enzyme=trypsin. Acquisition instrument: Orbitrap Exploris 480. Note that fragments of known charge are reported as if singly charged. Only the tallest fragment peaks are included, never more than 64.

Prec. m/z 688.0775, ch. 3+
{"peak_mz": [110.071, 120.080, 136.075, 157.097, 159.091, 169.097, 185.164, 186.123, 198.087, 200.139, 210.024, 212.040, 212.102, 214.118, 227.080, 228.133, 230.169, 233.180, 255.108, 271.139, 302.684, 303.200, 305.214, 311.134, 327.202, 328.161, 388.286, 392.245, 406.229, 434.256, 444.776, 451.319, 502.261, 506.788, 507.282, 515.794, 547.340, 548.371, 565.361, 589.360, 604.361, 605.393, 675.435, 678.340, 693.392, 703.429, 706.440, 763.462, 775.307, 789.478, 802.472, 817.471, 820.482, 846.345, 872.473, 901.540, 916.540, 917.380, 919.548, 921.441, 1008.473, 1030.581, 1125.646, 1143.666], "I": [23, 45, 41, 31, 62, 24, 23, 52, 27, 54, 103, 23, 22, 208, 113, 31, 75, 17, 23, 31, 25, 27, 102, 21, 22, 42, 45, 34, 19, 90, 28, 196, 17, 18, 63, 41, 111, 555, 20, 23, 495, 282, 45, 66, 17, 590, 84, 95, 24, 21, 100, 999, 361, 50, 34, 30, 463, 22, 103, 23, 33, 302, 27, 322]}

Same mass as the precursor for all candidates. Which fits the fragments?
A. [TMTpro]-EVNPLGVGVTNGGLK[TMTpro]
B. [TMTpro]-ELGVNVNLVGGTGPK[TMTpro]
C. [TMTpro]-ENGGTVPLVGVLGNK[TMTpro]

B - [TMTpro]-ELGVNVNLVGGTGPK[TMTpro]. The matched b and y ions number 2 for A, 16 for B and 3 for C.

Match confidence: almost certain
Peak labels:
b5	817.471
b4	703.429
y2	548.371
b3	604.361
b6	916.540
y6	820.482
b8	1143.666
b7	1030.581
y3	605.393
int VN	214.118
y1	451.319
b2	547.340
y7	919.548
whole tag	305.214
y6-H2O	802.472
y5	763.462
b1	434.256
y4	706.440
int NL-CO	200.139
int VN-CO	186.123
a4	675.435
int NVN	328.161
int NL	228.133
int GV	157.097
int GVN	271.139
y7-H2O	901.540
y3++	303.200
b8-H2O	1125.646
int VNL	327.202
a5	789.478